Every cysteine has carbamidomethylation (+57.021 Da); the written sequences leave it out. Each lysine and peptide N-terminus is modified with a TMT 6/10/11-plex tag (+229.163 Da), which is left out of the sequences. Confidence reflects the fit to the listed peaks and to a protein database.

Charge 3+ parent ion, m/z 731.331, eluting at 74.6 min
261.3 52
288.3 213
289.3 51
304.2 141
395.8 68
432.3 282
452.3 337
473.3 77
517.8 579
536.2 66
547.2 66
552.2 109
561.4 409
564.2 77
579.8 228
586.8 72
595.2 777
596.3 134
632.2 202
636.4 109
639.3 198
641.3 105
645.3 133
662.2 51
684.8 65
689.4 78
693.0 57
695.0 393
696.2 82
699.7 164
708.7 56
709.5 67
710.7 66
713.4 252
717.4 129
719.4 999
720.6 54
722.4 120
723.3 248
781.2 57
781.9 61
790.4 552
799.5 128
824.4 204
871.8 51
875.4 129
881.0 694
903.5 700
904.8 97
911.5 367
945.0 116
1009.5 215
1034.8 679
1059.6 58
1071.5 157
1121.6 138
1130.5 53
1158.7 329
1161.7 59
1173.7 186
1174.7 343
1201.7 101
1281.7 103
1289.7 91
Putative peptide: TTDDQLMSCSTQYQER (confident)
Modified residues: only the fixed ones | Molecular formula: C85[13C]4H143N24[15N]O35S2 | Monoisotopic mass: 2190.9724 Da | Matched intensity: 60% | Backbone bonds with an ion: 12 of 15 | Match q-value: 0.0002 | Source protein: Plant auxin-responsive GH3 (PAPYR_1799, A0ABQ8UTE5) | Location: 455-470 | Neutral mass: 2190.971 Da
What each peak is: 304.2: y2 +ER, 595.2: y4 +YQ, 723.3: y5 +Q, 824.4: y6 +T, 911.5: y7 +S, 1071.5: y8 +C, 536.2: y8++, 1158.7: y9 +S, 579.8: y9++, 1289.7: y10 +M, 645.3: y10++, 547.2: b3 +TTD, 662.2: b4 +D, 790.4: b5 +Q, 903.5: b6 +L, 452.3: b6++, 517.8: b7++ +M, 1121.6: b8 +S, 561.4: b8++, 1281.7: b9 +C, 641.3: b9++, 684.8: b10++ +S, 799.5: b12++ +TQ, 945.0: b14++ +YQ, 1009.5: b15++ +E, 636.4: y10-H2O++, 693.0: y11-H2O++, 552.2: b8-H2O++, 875.4: a6, 432.3: y3 or b2, 881.0: y14++ or b13++, 596.3: y4 iso1

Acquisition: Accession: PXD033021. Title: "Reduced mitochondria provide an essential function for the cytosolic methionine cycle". Sample organism: Paratrimastix pyriformis. Recorded for this sample: material: cells; tmt channels: differential centrifugation subcellular fractions (LOPIT). The protease here was trypsin. Acquisition: CID on Orbitrap Fusion. Fragment tolerance: 0.5 m/z.